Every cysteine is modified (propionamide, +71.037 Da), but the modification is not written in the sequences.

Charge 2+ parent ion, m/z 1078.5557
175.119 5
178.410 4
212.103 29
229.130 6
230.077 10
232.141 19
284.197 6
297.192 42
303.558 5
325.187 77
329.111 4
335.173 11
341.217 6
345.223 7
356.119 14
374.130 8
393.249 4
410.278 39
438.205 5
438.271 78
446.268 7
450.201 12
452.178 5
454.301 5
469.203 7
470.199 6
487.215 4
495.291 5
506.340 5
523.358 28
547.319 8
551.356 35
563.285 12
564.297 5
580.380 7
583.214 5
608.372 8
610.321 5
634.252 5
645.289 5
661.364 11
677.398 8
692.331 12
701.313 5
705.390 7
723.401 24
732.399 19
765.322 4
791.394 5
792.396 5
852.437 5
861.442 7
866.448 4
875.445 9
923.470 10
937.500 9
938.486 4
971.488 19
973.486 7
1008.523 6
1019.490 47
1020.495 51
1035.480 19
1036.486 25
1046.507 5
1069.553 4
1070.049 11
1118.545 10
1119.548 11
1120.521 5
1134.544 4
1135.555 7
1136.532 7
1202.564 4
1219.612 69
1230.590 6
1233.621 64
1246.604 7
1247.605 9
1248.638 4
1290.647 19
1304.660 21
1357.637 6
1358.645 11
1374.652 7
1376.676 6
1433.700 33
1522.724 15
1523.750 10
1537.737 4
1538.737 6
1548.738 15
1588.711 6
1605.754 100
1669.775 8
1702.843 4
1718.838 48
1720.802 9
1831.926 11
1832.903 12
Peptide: PGGLLLGDE(+14.02)APNFEANTTIGR 0.85; else something else 0.15
Intensity explained: 55%
Backbone bonds with an ion: 17 of 20
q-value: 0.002
Residues whose order the peaks leave open: P1-G3, P11-N12
Peak identities:
  175.119 y1
  232.141 y2
  345.223 y3
  446.268 y4
  547.319 y5
  661.364 y6
  732.399 y7
  861.442 y8
  1008.523 y9
  1219.612 y11
  1290.647 y12
  1433.700 y13
  1548.738 y14
  1605.754 y15
  1718.838 y16
  1831.926 y17
  212.103 b3
  325.187 b4
  438.271 b5
  551.356 b6
  608.372 b7
  723.401 b8
  937.500 b10
  1588.711 y15-NH3
  705.390 b8-H2O
  297.192 a4
  410.278 a5
  523.358 a6
  580.380 a7
  1069.553 precursor-H2O^2
  1070.049 precursor-NH3^2
  284.197 int. GLL
  341.217 int. GGLL

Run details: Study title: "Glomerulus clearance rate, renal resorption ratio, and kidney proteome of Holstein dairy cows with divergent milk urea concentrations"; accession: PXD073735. Material from Bos taurus was analysed. Experimental condition: strain: German Holstein; material: kidney cortex and medulla; medium: total mixed ration, 15% crude protein. Proteins were subjected to digestion with trypsin. Instrument = Q Exactive HF.